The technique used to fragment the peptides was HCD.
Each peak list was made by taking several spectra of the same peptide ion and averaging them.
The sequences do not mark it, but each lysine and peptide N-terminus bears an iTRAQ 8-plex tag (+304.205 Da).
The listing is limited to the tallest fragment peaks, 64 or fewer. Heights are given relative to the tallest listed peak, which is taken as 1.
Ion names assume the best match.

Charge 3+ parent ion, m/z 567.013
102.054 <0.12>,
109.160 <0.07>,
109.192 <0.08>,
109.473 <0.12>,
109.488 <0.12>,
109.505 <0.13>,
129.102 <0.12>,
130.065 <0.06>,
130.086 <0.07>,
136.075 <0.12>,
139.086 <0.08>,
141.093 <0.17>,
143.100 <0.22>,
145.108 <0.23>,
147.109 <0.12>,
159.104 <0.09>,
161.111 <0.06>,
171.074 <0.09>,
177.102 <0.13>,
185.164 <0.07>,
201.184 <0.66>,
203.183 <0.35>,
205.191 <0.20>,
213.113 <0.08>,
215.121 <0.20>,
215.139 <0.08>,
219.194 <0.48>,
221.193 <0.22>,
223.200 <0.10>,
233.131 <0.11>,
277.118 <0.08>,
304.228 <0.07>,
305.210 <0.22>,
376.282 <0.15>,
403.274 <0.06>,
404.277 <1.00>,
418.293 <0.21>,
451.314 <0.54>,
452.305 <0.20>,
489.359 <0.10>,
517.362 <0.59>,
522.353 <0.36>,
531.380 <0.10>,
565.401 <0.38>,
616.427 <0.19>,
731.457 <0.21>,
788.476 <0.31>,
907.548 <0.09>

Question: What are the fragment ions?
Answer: 451.314: y(1) | 522.353: y(2) | 404.277: b(1) | 517.362: b(2) | 616.427: b(3) | 731.457: b(4) | 788.476: b(5) | 376.282: a(1) | 489.359: a(2) | 102.054: E immonium | 305.210: intact tag

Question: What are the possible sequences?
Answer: {"VLVDGFEIAK": "99%"}

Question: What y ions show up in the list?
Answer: y1 and y2.

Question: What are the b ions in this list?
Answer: b1, b2, b3, b4 and b5.

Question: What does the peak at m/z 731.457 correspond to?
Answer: mz=731.457; ion=b(4); description=the first 4 residues (VLVD), charge 1+